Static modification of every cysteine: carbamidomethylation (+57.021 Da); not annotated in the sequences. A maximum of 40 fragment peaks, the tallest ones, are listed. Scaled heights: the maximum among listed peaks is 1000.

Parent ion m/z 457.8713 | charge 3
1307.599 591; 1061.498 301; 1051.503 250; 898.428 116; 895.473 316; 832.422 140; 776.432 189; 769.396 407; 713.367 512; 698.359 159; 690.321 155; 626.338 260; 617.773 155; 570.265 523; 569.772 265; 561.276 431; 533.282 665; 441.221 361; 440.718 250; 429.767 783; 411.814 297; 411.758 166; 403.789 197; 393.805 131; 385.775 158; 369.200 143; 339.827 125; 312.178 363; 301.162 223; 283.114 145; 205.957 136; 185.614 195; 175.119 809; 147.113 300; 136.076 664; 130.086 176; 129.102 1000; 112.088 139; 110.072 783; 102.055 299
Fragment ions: imm E 102.055 | imm H 110.072 | imm R-NH3 112.088 | imm Y 136.076 | y(1) 175.119 | a(2) 283.114 | y(2) 312.178 | y(7)-H2O²⁺ 440.718 | y(3) 441.221 | y(4) 570.265 | y(5) 698.359 | y(6) 769.396 | y(8) 1061.498
Possible sequences: {"M(+15.99)YYEAKEEHR": 0.99}
Modifications: oxidation on M1
Elemental formula: C59H86N16O20S
Monoisotopic mass: 1370.5925 Da
Explained intensity: 39%
Bonds covered: 7 of 9
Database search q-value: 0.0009
Neutral mass: 1370.592 Da
Order taken from the database: M1-Y2, Y3-E4

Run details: Proteolysis was carried out with trypsin. Charge deconvolution was applied to those fragments whose charge was readable.